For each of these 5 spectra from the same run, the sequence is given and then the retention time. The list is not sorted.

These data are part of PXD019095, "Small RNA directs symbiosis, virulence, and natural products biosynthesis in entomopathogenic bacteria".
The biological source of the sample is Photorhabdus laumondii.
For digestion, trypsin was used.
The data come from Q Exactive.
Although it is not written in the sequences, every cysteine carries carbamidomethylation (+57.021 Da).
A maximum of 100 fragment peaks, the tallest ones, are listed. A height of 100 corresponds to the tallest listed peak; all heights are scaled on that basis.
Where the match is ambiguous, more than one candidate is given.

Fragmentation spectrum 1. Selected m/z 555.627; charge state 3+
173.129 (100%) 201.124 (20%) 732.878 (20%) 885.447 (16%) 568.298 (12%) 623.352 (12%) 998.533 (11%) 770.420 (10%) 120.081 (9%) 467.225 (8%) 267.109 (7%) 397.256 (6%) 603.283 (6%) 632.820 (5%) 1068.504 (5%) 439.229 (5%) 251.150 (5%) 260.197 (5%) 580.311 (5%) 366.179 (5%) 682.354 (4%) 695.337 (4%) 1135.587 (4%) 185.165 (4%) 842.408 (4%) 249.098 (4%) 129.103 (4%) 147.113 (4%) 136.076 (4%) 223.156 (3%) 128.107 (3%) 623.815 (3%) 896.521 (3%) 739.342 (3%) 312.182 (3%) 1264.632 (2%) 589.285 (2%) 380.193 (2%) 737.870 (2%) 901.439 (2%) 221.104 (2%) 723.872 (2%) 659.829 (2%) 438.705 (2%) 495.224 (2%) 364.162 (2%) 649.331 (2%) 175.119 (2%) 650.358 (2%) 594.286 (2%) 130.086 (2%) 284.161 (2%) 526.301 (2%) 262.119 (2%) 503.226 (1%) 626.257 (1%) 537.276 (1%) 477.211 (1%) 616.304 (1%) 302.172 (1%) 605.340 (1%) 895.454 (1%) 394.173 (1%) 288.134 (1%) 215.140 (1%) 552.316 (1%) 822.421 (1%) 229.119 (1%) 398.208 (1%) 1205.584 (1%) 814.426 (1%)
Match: SLTVEHIDFPEHLK (99%)
Assignments: y1+ (147.113), y2+ (260.197), y3+ (397.256), y4+ (526.301), y5+ (623.352), y5++ (312.182), y6+ (770.420), y7+ (885.447), y8+ (998.533), y9+ (1135.587), y9++ (568.298), y10+ (1264.632), y10++ (632.820), y11++ (682.354), y12++ (732.878), b2+ (201.124), b3+ (302.172), b8+ (895.454), y1-H2O+ (129.103), y1-NH3+ (130.086), y5-H2O+ (605.340), y10-H2O++ (623.815), y12-H2O++ (723.872), b3-H2O+ (284.161), b6-H2O+ (649.331), b8-H2O++ (439.229), a2+ (173.129), int(LT) (215.140), int(HI-CO) (223.156), int(VE) (229.119), int(EH-H2O) (249.098), int(HI) (251.150), int(EH) (267.109), int(PEH) (364.162), int(VEH) (366.179), int(EHI) (380.193), int(TVEH) (467.225), int(EHID) (495.224), F immonium (120.081)
Eluted at 39.6 min

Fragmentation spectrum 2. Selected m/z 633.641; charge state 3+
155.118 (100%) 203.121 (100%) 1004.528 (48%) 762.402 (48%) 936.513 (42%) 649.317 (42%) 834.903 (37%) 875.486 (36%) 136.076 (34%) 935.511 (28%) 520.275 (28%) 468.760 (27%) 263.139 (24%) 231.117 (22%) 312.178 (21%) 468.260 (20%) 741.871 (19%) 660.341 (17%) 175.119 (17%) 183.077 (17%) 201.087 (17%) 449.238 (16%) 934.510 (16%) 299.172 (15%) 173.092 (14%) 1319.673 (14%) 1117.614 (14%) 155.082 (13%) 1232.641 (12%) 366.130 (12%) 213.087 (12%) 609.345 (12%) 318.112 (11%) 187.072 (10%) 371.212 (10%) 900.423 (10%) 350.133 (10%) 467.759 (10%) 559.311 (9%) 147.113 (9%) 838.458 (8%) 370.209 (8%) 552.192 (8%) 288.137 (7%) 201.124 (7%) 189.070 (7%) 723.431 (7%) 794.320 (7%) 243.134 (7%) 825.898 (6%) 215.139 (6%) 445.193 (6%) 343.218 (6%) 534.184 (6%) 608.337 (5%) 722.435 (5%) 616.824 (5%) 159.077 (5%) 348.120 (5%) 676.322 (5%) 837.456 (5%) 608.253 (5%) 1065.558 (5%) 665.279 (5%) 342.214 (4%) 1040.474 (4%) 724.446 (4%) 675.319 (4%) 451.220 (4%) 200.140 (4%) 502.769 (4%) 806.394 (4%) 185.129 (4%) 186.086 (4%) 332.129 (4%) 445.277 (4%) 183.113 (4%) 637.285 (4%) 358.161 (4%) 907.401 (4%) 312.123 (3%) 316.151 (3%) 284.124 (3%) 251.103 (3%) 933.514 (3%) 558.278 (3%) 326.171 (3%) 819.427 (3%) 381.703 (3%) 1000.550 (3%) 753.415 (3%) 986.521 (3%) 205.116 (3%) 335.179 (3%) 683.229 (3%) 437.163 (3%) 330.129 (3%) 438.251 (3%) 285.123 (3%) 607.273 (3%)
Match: VMGEYSDIEIIEAHHR (99%)
Assignments: y1+ (175.119), y2+ (312.178), y3+ (449.238), y4+ (520.275), y5+ (649.317), y6+ (762.402), y6++ (381.703), y7+ (875.486), y7++ (438.251), y8+ (1004.528), y8++ (502.769), y9+ (1117.614), y9++ (559.311), y10+ (1232.641), y10++ (616.824), y11+ (1319.673), y11++ (660.341), y12++ (741.871), y13++ (806.394), y14++ (834.903), y15++ (900.423), b2+ (231.117), b3+ (288.137), y8-H2O+ (986.521), y14-H2O++ (825.898), a2+ (203.121), int(GE-CO) (159.077), int(EA-CO) (173.092), int(EA-H2O) (183.077), int(GE) (187.072), int(MG) (189.070), int(EA) (201.087), int(IE-CO) (215.139), int(IE) (243.134), int(YS) (251.103), int(SDI) (316.151), int(MGE) (318.112), int(GEY-H2O) (332.129), int(YSD-H2O) (348.120), int(GEY) (350.133), int(DIE) (358.161), int(YSD) (366.130), int(GEYS) (437.163), int(SDIE) (445.193), Y immonium (136.076)
Eluted at 35.8 min

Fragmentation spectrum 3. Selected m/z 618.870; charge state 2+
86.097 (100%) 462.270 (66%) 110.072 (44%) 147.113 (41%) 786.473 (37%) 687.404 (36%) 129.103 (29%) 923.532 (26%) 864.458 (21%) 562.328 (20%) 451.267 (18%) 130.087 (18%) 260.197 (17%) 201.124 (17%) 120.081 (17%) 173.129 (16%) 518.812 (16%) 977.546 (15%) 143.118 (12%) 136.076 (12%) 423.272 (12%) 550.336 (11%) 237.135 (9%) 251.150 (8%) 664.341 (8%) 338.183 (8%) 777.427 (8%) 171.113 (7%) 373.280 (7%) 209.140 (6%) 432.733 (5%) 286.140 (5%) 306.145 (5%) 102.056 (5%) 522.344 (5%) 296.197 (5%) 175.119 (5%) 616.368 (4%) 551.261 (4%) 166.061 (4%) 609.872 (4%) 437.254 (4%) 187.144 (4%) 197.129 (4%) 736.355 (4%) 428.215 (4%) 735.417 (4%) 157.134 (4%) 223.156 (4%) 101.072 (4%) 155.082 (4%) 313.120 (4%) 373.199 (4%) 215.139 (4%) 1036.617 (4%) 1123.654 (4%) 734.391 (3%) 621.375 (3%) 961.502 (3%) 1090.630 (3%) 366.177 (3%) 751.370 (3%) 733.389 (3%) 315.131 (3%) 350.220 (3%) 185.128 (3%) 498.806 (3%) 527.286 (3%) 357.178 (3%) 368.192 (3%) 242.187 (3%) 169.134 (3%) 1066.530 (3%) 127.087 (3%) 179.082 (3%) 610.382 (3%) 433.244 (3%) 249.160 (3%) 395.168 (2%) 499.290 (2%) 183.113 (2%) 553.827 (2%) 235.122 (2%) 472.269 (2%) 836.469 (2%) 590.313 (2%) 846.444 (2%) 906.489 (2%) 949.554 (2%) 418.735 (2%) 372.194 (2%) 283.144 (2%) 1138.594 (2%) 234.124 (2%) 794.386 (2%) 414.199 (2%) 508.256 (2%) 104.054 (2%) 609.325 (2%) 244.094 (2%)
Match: ISIHVANELLK (99%)
Assignments: y1+ (147.113), y2+ (260.197), y3+ (373.280), y5+ (616.368), y6+ (687.404), y7+ (786.473), y8+ (923.532), y8++ (462.270), y9+ (1036.617), y9++ (518.812), y10+ (1123.654), y10++ (562.328), b2+ (201.124), b4+ (451.267), b5+ (550.336), b6+ (621.375), b7+ (735.417), b8+ (864.458), b8++ (432.733), b9+ (977.546), b10+ (1090.630), y1-H2O+ (129.103), y1-NH3+ (130.087), y2-H2O+ (242.187), b2-H2O+ (183.113), b3-H2O+ (296.197), b8-H2O+ (846.444), a2+ (173.129), a4+ (423.272), a5+ (522.344), a8+ (836.469), a9+ (949.554), int(VA-CO) (143.118), int(VA) (171.113), int(HV-CO) (209.140), int(IH-CO) (223.156), int(HV) (237.135), int(NE) (244.094), int(IH) (251.150), int(ANE) (315.131), int(SIH) (338.183), int(IHV) (350.220), int(NEL) (357.178), int(VANE) (414.199), int(ANEL) (428.215), int(SIHV) (437.254), L/I immonium (86.097), E immonium (102.056), H immonium (110.072)
Apparently also in the isolation window: AADHIIDIGPGAGVHGGEIVAEGSVK (4+, m/z 618.07): b4+ (395.168), b5+ (508.256), y6+ (590.313), b7+ (736.355)
Eluted at 40.2 min

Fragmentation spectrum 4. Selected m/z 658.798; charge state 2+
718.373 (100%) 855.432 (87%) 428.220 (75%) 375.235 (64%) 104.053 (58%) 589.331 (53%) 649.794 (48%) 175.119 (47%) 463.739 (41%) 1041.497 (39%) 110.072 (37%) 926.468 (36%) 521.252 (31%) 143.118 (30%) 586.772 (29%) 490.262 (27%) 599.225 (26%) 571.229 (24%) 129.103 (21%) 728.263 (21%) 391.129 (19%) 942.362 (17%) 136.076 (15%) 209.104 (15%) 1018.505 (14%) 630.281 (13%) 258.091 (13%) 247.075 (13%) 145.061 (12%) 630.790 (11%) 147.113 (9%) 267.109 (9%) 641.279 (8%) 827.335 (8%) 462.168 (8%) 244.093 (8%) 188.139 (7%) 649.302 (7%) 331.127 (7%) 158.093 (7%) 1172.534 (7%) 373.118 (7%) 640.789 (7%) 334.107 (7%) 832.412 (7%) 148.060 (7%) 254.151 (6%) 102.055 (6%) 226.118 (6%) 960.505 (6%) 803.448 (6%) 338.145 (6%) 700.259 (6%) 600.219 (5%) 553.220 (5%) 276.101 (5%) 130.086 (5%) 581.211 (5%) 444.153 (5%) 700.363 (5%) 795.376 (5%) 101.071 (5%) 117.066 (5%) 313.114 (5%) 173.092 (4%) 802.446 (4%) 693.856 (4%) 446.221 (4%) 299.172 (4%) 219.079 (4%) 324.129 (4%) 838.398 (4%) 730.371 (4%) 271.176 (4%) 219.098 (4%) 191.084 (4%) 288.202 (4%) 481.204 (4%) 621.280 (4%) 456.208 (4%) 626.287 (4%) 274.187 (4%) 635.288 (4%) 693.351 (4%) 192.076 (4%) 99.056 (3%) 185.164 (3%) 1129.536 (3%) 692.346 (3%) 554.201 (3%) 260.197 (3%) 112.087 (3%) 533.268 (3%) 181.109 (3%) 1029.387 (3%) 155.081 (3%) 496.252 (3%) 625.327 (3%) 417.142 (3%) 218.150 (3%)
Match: GSMDAHEVDSLR (99%)
Assignments: y1+ (175.119), y2+ (288.202), y3+ (375.235), y4+ (490.262), y5+ (589.331), y6+ (718.373), y7+ (855.432), y7++ (428.220), y8+ (926.468), y8++ (463.739), y9+ (1041.497), y9++ (521.252), y10+ (1172.534), y10++ (586.772), b2+ (145.061), b3+ (276.101), b4+ (391.129), b5+ (462.168), b6+ (599.225), b7+ (728.263), b8+ (827.335), b9+ (942.362), b10+ (1029.387), y1-NH3+ (158.093), y2-NH3+ (271.176), y6-H2O+ (700.363), y7-NH3+ (838.398), y11-H2O++ (621.280), b3-H2O+ (258.091), b4-H2O+ (373.118), b5-H2O+ (444.153), b6-H2O+ (581.211), a2+ (117.066), a6+ (571.229), parent-H2O++ (649.794), int(AH-CO) (181.109), int(SM-CO) (191.084), int(AH) (209.104), int(SM) (219.079), int(MD) (247.075), int(HE) (267.109), int(DAH) (324.129), int(SMD) (334.107), int(AHE) (338.145), int(HEVD) (481.204), E immonium (102.055), M immonium (104.053), H immonium (110.072), R-NH3 immonium (112.087), b6+ iso1 (600.219)
Eluted at 20.2 min

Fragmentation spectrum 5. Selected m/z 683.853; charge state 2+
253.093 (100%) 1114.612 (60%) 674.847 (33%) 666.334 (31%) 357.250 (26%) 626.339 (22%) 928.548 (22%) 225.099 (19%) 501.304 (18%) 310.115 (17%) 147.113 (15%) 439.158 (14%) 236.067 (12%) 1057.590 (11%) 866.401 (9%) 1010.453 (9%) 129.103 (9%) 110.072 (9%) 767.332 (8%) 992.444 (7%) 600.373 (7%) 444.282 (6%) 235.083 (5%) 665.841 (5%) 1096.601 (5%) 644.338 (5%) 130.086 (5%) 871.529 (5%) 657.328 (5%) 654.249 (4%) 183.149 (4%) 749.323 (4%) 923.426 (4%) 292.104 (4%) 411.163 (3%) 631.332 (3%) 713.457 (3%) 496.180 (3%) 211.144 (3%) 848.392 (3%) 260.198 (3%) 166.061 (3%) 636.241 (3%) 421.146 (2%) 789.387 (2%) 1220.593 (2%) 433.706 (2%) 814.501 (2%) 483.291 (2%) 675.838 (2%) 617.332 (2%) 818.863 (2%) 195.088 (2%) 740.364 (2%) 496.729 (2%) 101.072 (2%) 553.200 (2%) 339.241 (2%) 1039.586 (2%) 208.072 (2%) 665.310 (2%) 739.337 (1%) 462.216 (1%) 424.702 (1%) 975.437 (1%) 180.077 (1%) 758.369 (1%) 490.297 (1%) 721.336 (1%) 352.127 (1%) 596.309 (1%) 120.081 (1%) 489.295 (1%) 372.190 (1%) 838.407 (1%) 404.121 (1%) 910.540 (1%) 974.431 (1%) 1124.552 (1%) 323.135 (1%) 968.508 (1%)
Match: DHGEGGTLVGSPLK (99%)
Assignments: y1+ (147.113), y2+ (260.198), y3+ (357.250), y4+ (444.282), y5+ (501.304), y6+ (600.373), y7+ (713.457), y8+ (814.501), y9+ (871.529), y10+ (928.548), y11+ (1057.590), y12+ (1114.612), y13++ (626.339), b2+ (253.093), b3+ (310.115), b4+ (439.158), b5+ (496.180), b6+ (553.200), b7+ (654.249), b8+ (767.332), b9+ (866.401), b9++ (433.706), b10+ (923.426), b10++ (462.216), b11+ (1010.453), b13+ (1220.593), y1-H2O+ (129.103), y1-NH3+ (130.086), y3-H2O+ (339.241), y5-H2O+ (483.291), y10-H2O+ (910.540), y11-H2O+ (1039.586), y12-H2O+ (1096.601), y13-H2O++ (617.332), b2-H2O+ (235.083), b3-H2O+ (292.104), b4-H2O+ (421.146), b7-H2O+ (636.241), b8-H2O+ (749.323), b9-H2O+ (848.392), b9-H2O++ (424.702), b11-H2O+ (992.444), b11-H2O++ (496.729), a2+ (225.099), a4+ (411.163), a8+ (739.337), a9+ (838.407), parent-H2O++ (674.847), int(PL-CO) (183.149), int(HG) (195.088), int(PL) (211.144), H immonium (110.072)
Eluted at 25.4 min